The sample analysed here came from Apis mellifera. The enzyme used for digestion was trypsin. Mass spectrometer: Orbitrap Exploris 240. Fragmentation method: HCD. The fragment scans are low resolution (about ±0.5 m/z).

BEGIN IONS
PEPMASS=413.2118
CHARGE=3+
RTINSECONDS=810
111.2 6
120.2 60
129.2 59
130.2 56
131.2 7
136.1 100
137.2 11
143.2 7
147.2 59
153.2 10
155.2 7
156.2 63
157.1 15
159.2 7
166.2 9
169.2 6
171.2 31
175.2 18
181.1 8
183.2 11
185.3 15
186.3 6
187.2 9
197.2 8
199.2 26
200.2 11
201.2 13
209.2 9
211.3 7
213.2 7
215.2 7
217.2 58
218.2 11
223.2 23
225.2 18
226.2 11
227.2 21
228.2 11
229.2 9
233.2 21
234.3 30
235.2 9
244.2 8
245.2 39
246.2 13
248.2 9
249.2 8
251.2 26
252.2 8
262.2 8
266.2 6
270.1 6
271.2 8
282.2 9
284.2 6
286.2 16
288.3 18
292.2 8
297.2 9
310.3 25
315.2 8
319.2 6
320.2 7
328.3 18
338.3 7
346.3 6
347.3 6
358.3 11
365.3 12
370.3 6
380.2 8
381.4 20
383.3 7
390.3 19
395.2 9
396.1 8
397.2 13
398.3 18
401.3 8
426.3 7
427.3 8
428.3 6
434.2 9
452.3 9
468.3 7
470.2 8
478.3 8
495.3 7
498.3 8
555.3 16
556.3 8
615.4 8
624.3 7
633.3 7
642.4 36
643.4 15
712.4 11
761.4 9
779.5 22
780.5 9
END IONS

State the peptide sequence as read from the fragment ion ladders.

Precursor record: m/z 413.2118 | charge 3+ | neutral mass 1236.614 Da.

With water plus a proton (19.018) as the starting point, the y ladder from the C-terminus reads:
y1 147.2: +128.2 = K/Q
y2 310.3: +163.1 = Y
y3 397.2: +86.9 = S
y4 498.3: +101.1 = T
y5 555.3: +57.0 = G
y6 642.4: +87.1 = S
y7 779.5: +137.1 = H
Taking the last y ion from MH+ leaves 458.1 = a gap that this step does not resolve

b series, N-terminal end first, starting from the mass of a proton (1.007):
b2 199.2: +198.2 = possibly P + T, or V + V (order not shown)
b3 346.3: +147.1 = F

b 346.3 plus y 779.5 differs from the neutral mass plus two protons by 112.8 = L/I

Result: {198.2}FLHSGTSY(K/Q), incomplete where a mass is shown. Any L could be I.

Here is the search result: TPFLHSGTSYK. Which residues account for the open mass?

198.2 = TP (calculated 198.100)
Total: 1236.614 Da calculated, 1236.614 Da from the precursor.

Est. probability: 99%
Peak labels: imm F = 120.2; y1-H2O = 129.2; imm Y = 136.1; y1 = 147.2; a2 = 171.2; b2-H2O = 181.1; b2 = 199.2; y2 = 310.3; b3-H2O = 328.3; b3 = 346.3; y3-NH3 = 380.2; y7 2+ = 390.3; y3 = 397.2; y4 = 498.3; y5 = 555.3; y5 isotope = 556.3; y6-H2O = 624.3; y6 = 642.4; y6 isotope = 643.4; y7 = 779.5; y7 isotope = 780.5